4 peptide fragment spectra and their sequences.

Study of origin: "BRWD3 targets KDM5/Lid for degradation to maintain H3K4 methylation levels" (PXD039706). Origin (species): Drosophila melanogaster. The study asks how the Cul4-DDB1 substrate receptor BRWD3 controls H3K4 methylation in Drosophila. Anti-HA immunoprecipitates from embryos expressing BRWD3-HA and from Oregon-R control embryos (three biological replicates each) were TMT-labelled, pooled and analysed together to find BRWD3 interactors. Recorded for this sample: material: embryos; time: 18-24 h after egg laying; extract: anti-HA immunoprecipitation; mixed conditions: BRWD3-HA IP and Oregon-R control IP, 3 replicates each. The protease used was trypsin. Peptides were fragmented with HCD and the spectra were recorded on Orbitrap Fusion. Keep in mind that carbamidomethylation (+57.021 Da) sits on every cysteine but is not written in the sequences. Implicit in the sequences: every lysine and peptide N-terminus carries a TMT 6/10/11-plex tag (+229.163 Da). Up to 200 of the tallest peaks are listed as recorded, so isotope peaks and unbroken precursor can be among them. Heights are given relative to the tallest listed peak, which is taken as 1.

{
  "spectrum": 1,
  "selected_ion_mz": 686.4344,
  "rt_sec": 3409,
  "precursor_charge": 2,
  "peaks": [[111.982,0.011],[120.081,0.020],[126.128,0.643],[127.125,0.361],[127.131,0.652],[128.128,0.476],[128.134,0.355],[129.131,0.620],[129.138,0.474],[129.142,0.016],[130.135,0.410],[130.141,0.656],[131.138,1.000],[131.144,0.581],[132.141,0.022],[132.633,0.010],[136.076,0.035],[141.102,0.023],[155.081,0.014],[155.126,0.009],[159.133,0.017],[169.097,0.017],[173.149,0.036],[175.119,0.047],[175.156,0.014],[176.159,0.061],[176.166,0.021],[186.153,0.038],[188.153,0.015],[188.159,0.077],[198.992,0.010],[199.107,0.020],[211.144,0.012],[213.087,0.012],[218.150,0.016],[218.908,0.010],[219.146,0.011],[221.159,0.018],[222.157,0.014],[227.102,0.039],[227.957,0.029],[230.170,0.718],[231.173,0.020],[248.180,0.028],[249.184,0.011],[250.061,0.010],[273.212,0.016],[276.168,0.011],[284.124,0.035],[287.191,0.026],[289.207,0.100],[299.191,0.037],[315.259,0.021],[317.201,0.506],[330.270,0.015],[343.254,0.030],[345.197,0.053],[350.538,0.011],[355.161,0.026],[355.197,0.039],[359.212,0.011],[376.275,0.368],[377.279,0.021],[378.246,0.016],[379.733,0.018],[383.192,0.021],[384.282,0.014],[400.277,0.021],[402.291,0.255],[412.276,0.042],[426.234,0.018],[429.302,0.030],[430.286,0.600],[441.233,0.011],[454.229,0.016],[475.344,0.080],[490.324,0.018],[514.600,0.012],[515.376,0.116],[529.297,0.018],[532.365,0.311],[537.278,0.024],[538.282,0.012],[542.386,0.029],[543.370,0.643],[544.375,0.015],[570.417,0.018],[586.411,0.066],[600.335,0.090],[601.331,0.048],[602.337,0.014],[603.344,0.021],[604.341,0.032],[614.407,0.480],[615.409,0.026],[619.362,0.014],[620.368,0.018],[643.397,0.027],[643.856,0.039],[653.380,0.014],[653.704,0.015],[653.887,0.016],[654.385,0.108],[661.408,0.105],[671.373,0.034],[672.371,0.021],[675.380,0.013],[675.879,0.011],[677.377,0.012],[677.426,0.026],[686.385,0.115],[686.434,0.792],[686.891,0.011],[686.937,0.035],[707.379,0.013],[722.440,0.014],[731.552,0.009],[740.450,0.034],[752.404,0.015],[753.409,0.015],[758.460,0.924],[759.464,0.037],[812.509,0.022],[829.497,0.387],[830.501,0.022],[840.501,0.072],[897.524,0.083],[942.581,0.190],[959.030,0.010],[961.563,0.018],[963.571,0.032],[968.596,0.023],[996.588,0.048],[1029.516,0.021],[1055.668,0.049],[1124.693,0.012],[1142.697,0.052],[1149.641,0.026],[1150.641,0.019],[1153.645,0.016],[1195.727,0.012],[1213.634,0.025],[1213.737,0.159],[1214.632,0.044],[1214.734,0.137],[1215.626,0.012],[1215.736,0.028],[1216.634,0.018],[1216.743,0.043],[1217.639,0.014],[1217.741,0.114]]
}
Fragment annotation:
reporter 126.128
reporter 127.125
reporter 127.131
reporter 128.128
reporter 128.134
reporter 129.131
reporter 129.138
reporter 129.142
reporter 130.135
reporter 130.141
reporter 131.138
reporter 131.144
reporter M+1 132.141
int(AP-28) 141.102
int(AP) 169.097
int(PE-28) 199.107
int(PE) 227.102
cleaved tag 230.170
cleaved tag M+1 231.173
int(PEG) 284.124
a1 289.207
b1 317.201
int(APEG) 355.161
y1 376.275
y1 M+1 377.279
y5^2+ 379.733
int(PEGV) 383.192
a2 402.291
b2-18 412.276
b2 430.286
y2 475.344
a3 515.376
y3 532.365
b3 543.370
b3 M+1 544.375
a4 586.411
b4 614.407
b4 M+1 615.409
y4-18 643.397
y4 661.408
p-18^2+ 677.426
p^2+ 686.434
p^2+ M+1 686.937
y5-18 740.450
y5 758.460
y5 M+1 759.464
a6 812.509
y6 829.497
y6 M+1 830.501
b6 840.501
b7 897.524
y7 942.581
a8 968.596
b8 996.588
y8 1055.668
Assignment: SIIAPEGVK (high)
Chemical formula: C57[13C]8H112N12[15N]2O17
Calculated monoisotopic mass: 1370.8539 Da
Cleavages seen: 8 of 8
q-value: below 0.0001
Neutral mass: 1370.854 Da

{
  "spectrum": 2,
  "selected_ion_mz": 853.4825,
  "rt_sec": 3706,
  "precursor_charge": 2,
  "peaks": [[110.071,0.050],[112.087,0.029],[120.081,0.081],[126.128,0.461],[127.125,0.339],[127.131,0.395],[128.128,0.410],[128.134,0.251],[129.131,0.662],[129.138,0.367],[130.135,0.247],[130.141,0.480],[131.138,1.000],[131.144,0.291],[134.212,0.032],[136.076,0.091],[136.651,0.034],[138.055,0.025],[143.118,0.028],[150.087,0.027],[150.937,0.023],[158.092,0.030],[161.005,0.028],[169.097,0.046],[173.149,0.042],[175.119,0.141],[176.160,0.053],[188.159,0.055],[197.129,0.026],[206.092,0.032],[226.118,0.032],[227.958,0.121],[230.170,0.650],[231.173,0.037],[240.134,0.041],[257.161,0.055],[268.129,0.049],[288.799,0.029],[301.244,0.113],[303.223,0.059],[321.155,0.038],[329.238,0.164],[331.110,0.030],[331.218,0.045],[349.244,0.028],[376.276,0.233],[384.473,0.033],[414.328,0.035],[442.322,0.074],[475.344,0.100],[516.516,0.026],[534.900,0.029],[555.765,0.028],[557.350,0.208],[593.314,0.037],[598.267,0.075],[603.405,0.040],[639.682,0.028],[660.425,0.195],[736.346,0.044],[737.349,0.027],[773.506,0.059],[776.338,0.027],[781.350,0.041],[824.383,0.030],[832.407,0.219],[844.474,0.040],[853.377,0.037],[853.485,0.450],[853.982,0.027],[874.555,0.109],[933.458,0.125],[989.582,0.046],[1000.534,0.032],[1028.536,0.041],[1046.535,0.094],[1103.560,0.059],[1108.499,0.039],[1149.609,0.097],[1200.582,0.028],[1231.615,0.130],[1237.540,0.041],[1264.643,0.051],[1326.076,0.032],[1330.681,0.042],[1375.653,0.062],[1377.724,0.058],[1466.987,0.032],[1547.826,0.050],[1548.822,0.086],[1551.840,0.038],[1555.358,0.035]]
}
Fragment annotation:
reporter 126.128
reporter 127.125
reporter 127.131
reporter 128.128
reporter 128.134
reporter 129.131
reporter 129.138
reporter 130.135
reporter 130.141
reporter 131.138
reporter 131.144
cleaved tag 230.170
cleaved tag M+1 231.173
a1 301.244
b1 329.238
y1 376.276
a2 414.328
b2 442.322
y2 475.344
b3 557.350
y3 603.405
y4 660.425
y5 773.506
b5 832.407
p-18^2+ 844.474
p^2+ 853.485
p^2+ M+1 853.982
y6 874.555
b6 933.458
y7 989.582
b7-18 1028.536
b7 1046.535
b8 1103.560
y8 1149.609
b9 1231.615
y9 1264.643
b10 1330.681
y10 1377.724
Assignment: VLDCDTIGQVK (high)
Chemical formula: C68[13C]8H130N16[15N]2O23S
Calculated monoisotopic mass: 1704.9486 Da
Cleavages seen: 10 of 10
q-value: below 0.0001
Neutral mass: 1704.950 Da

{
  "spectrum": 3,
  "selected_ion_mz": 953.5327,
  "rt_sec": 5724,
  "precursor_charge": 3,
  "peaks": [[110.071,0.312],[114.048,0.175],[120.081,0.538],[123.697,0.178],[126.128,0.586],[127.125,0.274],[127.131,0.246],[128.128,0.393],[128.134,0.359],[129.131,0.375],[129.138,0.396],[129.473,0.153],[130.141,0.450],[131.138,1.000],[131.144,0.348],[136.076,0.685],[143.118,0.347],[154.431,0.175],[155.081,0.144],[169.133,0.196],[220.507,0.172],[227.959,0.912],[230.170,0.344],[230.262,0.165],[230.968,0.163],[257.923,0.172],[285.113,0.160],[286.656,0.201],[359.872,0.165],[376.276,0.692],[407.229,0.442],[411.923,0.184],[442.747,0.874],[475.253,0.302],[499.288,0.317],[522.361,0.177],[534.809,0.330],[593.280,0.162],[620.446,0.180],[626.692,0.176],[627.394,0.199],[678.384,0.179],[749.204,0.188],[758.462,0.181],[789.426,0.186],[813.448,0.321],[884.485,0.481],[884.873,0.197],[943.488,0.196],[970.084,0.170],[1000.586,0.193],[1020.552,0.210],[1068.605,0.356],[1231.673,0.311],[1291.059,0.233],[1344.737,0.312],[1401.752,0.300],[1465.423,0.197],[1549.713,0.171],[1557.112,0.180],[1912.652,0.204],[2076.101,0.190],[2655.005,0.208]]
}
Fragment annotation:
reporter 126.128
reporter 127.125
reporter 127.131
reporter 128.128
reporter 128.134
reporter 129.131
reporter 129.138
reporter 130.141
reporter 131.138
reporter 131.144
immonium Y 136.076
cleaved tag 230.170
y1 376.276
b2 475.253
b5 813.448
b6 884.485
y7 1020.552
b8 1068.605
b9 1231.673
y11 1401.752
Assignment: NMPIQAIAYLIGPVQSDNTQVK (fairly high)
Chemical formula: C122[13C]8H214N30[15N]2O37S
Calculated monoisotopic mass: 2857.5777 Da
Cleavages seen: 8 of 21
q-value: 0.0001
Neutral mass: 2857.576 Da

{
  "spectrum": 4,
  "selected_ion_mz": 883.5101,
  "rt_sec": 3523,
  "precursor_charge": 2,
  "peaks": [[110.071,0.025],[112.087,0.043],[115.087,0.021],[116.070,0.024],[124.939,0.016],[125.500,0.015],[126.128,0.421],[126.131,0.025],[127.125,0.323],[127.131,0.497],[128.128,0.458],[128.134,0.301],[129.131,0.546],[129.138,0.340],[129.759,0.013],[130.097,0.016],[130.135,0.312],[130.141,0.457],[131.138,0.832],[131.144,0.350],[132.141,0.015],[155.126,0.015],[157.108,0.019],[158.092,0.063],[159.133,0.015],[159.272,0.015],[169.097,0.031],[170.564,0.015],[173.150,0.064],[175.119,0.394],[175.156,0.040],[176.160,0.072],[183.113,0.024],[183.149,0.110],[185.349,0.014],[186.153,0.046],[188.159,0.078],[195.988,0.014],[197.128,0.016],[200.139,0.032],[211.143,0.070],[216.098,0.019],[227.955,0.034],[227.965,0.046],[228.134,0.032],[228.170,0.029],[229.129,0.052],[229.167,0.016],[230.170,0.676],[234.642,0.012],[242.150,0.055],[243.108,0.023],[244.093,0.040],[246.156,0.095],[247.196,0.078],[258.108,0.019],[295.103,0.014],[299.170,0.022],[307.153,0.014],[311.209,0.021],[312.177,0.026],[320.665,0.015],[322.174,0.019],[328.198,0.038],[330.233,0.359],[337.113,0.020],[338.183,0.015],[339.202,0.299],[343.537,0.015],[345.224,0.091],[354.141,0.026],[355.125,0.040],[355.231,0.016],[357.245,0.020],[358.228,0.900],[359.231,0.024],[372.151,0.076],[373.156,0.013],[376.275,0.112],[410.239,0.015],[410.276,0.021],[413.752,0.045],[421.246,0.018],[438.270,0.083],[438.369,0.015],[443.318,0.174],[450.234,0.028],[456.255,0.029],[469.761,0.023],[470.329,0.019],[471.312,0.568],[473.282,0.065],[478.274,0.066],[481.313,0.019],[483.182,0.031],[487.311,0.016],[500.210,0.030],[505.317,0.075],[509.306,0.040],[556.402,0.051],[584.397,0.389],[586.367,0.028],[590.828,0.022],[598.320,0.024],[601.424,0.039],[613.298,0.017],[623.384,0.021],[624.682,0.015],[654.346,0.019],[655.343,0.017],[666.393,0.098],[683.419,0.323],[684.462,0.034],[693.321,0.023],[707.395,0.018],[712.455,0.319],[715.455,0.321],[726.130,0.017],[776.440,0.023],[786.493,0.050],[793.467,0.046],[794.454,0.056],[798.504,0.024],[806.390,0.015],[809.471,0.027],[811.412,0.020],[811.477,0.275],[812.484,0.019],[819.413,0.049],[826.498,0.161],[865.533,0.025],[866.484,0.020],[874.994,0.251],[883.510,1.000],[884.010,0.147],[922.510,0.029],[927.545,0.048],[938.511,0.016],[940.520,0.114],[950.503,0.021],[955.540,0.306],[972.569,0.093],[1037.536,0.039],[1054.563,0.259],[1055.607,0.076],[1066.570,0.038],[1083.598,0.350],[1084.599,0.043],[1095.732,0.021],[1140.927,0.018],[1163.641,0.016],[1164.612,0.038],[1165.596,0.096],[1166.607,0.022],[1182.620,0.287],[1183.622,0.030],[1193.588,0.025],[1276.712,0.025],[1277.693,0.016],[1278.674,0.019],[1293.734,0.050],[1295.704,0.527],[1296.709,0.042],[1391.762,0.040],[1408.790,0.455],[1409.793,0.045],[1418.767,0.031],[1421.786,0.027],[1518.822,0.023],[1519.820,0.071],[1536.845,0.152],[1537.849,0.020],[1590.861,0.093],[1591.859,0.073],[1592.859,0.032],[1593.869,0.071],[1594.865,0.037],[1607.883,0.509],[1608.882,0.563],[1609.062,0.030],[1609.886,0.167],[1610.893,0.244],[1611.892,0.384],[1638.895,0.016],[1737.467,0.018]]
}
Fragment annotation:
immonium R-17 112.087
reporter 126.128
reporter 126.131
reporter 127.125
reporter 127.131
reporter 128.128
reporter 128.134
reporter 129.131
reporter 129.138
reporter 130.135
reporter 130.141
reporter 131.138
reporter 131.144
reporter M+1 132.141
y1-18 157.108
y1-17 158.092
y1 175.119
int(PL-28) 183.149
int(QV-28) 200.139
int(PL) 211.143
int(NE-28) 216.098
int(QV) 228.134
y2-17 229.129
cleaved tag 230.170
int(LQ) 242.150
int(QN) 243.108
int(NE) 244.093
y2 246.156
int(EQ) 258.108
int(QVA) 299.170
y3-17 328.198
a1 330.233
int(QPL) 339.202
y3 345.224
int(QNE-18) 354.141
int(ILQ) 355.231
b1 358.228
b1 M+1 359.231
int(QNE) 372.151
int(QNE) M+1 373.156
int(PLQV) 438.270
a2 443.318
y4-17 456.255
b2 471.312
y4 473.282
int(QNEQ) 500.210
int(PLQVA) 509.306
a3 556.402
b3 584.397
y5 586.367
y6-17 666.393
y6 683.419
a4 684.462
b4 712.455
y7-17 794.454
a5 798.504
b5-17 809.471
y7 811.477
y7 M+1 812.484
b5 826.498
p-17^2+ 874.994
p^2+ 883.510
p^2+ M+1 884.010
y8-18 922.510
a6 927.545
b6-17 938.511
y8 940.520
b6 955.540
y9-17 1037.536
y9 1054.563
a7 1055.607
b7-17 1066.570
b7 1083.598
b7 M+1 1084.599
y10-18 1164.612
y10-17 1165.596
y10-17 M+1 1166.607
y10 1182.620
y10 M+1 1183.622
b9-17 1276.712
y11-18 1277.693
y11-17 1278.674
b9 1293.734
y11 1295.704
y11 M+1 1296.709
y12-17 1391.762
y12 1408.790
y12 M+1 1409.793
b10 1421.786
Assignment: QILQNEQPLQVAR (high)
Chemical formula: C74[13C]4H133N22[15N]O23
Calculated monoisotopic mass: 1765.0049 Da
Cleavages seen: 12 of 12
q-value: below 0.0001
Neutral mass: 1765.006 Da